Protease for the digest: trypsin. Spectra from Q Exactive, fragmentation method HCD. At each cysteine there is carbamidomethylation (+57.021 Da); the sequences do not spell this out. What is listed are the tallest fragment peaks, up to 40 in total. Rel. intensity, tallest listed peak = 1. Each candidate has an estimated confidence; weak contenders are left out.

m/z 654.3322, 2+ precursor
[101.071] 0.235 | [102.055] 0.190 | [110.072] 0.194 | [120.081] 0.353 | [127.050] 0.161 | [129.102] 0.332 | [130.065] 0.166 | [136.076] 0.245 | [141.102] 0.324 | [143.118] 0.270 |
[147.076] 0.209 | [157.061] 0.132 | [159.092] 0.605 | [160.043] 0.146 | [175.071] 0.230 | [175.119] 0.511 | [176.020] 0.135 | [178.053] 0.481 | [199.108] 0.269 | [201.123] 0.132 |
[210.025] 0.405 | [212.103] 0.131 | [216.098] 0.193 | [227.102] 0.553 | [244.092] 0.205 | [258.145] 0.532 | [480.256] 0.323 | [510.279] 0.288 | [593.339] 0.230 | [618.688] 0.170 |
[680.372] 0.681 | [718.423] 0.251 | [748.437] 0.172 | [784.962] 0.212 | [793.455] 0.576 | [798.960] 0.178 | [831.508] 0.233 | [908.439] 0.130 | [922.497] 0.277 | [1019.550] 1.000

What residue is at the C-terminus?
Arginine, i.e. R.

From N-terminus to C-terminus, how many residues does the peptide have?
Peptide length = 12 residues.

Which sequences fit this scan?
SSNPELSISFAR
ID confidence: 99%
Other candidates: -

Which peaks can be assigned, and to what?
175.119 y1, 480.256 y4, 593.339 y5, 680.372 y6, 793.455 y7, 922.497 y8, 1019.550 y9, 510.279 y9++, 175.071 b2, 157.061 b2-H2O, 147.076 a2, 102.055 imm. E, 120.081 imm. F

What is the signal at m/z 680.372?
The annotation at m/z 680.372 is y6, which stands for the last 6 residues (SISFAR), charge 1+.

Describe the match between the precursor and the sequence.
The m/z calculates to 654.3331, so the error is -1.4 ppm.

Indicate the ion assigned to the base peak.
Peak at m/z 1019.550, assigned y9: the last 9 residues (PELSISFAR), charge 1+.